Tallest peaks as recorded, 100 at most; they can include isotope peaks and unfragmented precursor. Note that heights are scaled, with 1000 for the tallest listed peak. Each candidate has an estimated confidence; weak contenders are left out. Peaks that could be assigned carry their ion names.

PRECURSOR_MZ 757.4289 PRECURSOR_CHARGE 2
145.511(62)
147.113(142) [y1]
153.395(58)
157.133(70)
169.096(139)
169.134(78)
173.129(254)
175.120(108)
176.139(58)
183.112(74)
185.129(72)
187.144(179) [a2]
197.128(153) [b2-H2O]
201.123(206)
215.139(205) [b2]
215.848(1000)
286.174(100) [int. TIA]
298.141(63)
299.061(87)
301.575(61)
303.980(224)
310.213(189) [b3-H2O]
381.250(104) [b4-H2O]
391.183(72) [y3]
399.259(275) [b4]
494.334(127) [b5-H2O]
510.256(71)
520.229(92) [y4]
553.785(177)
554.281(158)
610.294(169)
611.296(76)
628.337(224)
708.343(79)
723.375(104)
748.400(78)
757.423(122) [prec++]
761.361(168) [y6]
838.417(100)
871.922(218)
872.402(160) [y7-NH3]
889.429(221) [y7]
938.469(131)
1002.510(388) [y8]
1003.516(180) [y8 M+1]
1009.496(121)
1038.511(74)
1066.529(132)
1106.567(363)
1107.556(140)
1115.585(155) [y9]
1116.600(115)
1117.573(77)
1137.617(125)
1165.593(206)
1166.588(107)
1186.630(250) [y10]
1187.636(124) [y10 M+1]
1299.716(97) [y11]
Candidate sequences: {"ITIAILQLQEEDK": "99%"}
Calculated monoisotopic mass: 1512.8399 Da | Bond coverage: 9 of 12 | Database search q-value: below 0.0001

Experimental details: This one is from Bos taurus. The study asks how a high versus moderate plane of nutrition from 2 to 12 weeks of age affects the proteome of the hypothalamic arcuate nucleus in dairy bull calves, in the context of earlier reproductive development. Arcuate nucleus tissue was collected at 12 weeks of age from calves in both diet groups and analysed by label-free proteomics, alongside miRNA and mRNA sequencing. Sample conditions: material: hypothalamic arcuate nucleus. Enzyme used for proteolysis: trypsin. Acquisition details: instrument Q Exactive HF, fragmentation HCD.